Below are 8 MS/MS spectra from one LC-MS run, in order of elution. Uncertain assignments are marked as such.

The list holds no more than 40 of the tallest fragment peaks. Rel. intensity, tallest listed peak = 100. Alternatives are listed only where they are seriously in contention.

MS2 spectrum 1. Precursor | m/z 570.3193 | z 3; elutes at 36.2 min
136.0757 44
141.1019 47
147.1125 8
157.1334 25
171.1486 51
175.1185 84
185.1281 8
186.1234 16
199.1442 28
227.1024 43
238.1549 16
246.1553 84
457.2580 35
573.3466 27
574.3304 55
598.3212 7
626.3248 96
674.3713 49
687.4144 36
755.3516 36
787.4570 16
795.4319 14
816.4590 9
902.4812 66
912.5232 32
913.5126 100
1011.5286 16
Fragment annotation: 141.1019 b3-H2O^2, 175.1185 y1, 457.2580 y8^2, 574.3304 y5, 598.3212 y11^2, 687.4144 y6, 795.4319 b8, 816.4590 y7, 913.5126 y8
Sequence: LGKVDPNAPEIAEAKR with an M+1 precursor (90%)
Molecular formula: C74H126N22O24 | Measured neutral mass: 1707.936 Da (M+1 peak)

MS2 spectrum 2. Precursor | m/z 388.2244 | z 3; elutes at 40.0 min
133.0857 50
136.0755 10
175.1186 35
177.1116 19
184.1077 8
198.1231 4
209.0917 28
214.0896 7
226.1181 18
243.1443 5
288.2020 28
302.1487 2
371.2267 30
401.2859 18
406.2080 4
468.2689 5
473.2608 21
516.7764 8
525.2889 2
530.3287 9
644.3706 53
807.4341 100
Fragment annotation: 136.0755 Imm-Y, 175.1186 y1, 243.1443 internal NK, 288.2020 y2, 401.2859 y3, 406.2080 internal NKY, 468.2689 y7^2, 516.7764 y8-NH3^2, 525.2889 y8^2, 530.3287 y4, 644.3706 y5, 807.4341 y6
Sequence: INKYNQ[Deamidated]LLR (95%); INKYN[Deamidated]QLLR (5%)
The doubt is over which residue is modified.
Molecular formula: C52H87N15O15 | Measured neutral mass: 1161.651 Da

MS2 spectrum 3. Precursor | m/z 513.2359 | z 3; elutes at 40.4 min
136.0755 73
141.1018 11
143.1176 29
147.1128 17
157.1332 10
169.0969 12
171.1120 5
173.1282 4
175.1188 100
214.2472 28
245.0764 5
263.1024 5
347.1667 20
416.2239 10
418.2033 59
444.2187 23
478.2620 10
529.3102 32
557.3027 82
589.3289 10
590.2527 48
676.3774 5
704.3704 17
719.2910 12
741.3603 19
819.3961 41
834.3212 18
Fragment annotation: 175.1188 y1, 245.0764 internal N[Deamidated]E, 263.1024 internal FN[Deamidated], 347.1667 y3, 416.2239 a4, 418.2033 y4, 444.2187 b4, 529.3102 a5, 557.3027 b5, 590.2527 y6, 676.3774 a6, 704.3704 b6, 719.2910 y7, 819.3961 b7, 834.3212 y8
Sequence: RGETLFN[Deamidated]EGDAGDR (90%)
Molecular formula: C62H96N20O26 | Measured neutral mass: 1536.686 Da

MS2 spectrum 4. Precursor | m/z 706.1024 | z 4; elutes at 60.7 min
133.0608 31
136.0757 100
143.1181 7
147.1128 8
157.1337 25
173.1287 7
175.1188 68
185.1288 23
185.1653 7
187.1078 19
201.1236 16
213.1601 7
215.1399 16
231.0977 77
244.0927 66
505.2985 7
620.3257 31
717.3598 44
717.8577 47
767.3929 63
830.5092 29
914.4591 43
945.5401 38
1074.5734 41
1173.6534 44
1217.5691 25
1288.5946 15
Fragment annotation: 136.0757 Imm-Y, 147.1128 y1, 505.2985 y4, 620.3257 y5, 717.3598 b14^2, 717.8577 b14^2 iso1, 767.3929 y6, 914.4591 y7, 1217.5691 y10, 1288.5946 y11
Sequence: AGYKPGKDVALAM[Oxidation]DVASSEFFDEKTK with an M+1 precursor (85%)
Molecular formula: C125H194N30O42S | Measured neutral mass: 2820.380 Da (M+1 peak)

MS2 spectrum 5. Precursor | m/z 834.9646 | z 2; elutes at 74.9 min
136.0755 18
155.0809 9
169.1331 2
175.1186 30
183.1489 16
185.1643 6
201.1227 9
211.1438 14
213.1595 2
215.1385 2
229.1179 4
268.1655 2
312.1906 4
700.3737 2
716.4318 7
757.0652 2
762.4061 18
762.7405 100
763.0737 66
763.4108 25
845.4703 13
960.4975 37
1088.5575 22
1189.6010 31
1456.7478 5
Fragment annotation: 175.1186 y1, 185.1643 a2, 213.1595 b2, 268.1655 internal GPL, 312.1906 internal PLT, 700.3737 y12^2, 716.4318 y6, 845.4703 y7, 960.4975 y8, 1088.5575 y9, 1189.6010 y10, 1456.7478 y13
Sequence: LVGPLTQN[Deamidated]EVSELIR (98%)
Molecular formula: C73H125N19O25 | Measured neutral mass: 1667.915 Da

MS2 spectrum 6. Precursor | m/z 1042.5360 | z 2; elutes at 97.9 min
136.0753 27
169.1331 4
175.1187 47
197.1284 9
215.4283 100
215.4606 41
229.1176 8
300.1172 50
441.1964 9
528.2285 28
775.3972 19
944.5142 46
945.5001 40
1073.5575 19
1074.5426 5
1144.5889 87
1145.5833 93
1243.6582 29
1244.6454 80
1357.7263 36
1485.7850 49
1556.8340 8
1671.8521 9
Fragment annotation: 175.1187 y1, 229.1176 internal DL, 300.1172 b3, 441.1964 internal PDLD, 528.2285 b5, 775.3972 y7, 945.5001 y9, 1074.5426 y10, 1145.5833 y11, 1244.6454 y12, 1357.7263 y13, 1485.7850 y14, 1556.8340 y15, 1671.8521 y16
Sequence: SPDLDAQLVAQ[Deamidated]GIAEQ[Deamidated]LASR (70%)
Measured neutral mass: 2083.057 Da

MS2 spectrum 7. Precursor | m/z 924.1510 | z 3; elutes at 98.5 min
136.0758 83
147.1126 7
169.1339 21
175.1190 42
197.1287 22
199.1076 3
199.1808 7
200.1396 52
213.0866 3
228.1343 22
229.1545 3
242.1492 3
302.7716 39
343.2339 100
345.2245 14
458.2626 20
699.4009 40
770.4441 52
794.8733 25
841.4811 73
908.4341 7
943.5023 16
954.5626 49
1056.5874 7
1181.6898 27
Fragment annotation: 136.0758 Imm-Y, 147.1126 y1, 169.1339 internal PV-CO, 197.1287 internal PV, 199.1076 internal PT, 200.1396 a2, 213.0866 internal DP, 228.1343 b2, 229.1545 y2-NH3, 242.1492 internal AGI, 343.2339 y3, 458.2626 y4, 699.4009 y7, 770.4441 y8, 841.4811 y9, 954.5626 y10, 1181.6898 y12
Sequence: NLPTGEGLN[Deamidated]AATGEYVNLLAAGIADPVK with an M+1 precursor (80%)
Measured neutral mass: 2769.431 Da (M+1 peak)

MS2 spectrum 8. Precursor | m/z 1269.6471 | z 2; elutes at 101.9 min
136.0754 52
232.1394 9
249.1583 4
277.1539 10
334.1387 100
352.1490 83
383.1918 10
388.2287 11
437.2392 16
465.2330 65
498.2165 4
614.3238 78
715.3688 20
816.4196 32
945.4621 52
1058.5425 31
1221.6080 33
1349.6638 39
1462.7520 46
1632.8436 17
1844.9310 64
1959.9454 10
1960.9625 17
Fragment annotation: 136.0754 Imm-Y, 232.1394 y2, 249.1583 internal YL-CO, 277.1539 internal YL, 334.1387 b3-H2O, 352.1490 b3, 383.1918 internal PDGI, 388.2287 y4, 437.2392 a4, 465.2330 b4, 614.3238 y6, 715.3688 y7, 816.4196 y8, 945.4621 y9, 1058.5425 y10, 1221.6080 y11, 1349.6638 y12, 1462.7520 y13, 1632.8436 y15, 1844.9310 y17, 1959.9454 y18, 1960.9625 y18 iso1
Sequence: STYLIDPDGIIQYIETTPEGVGR with an M+1 precursor (99%)
Molecular formula: C113H177N27O39 | Measured neutral mass: 2537.280 Da (M+1 peak)

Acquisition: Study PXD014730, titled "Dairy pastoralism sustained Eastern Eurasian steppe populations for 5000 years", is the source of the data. Experimental condition: organism: Homo sapiens (ancient); material: dental calculus; extract: demineralized, SP3 protein extraction. The proteins had been digested by trypsin. Instrument used: Q Exactive.